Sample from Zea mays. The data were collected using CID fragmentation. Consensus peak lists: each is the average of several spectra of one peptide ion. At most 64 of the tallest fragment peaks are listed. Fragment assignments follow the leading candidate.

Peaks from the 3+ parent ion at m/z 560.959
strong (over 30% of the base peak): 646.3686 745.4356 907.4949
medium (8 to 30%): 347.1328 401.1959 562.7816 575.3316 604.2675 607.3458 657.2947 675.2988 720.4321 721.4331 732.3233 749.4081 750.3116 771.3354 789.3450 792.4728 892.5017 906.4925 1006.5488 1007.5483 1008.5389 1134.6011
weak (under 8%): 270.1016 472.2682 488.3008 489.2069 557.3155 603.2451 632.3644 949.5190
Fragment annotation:
488.3008,y4
575.3316,y5 +S
646.3686,y6 +A
745.4356,y7 +V
892.5017,y8 +F
949.5190,y9 +G
1006.5488,y10 +G
1134.6011,y12 +GA
347.1328,b3 +SVC[Carbamidomethyl]
604.2675,b6 +VTG
675.2988,b7 +A
732.3233,b8 +G
789.3450,b9 +G
657.2947,b7-H2O
771.3354,b9-H2O
401.1959,ASEL internal
Peptide: SVC[Carbamidomethyl]VTGAGGFVASELVK 99%
Mods: carbamidomethylation on C3; Theoretical neutral mass: 1679.8553 Da; Cleavages seen: 10 of 16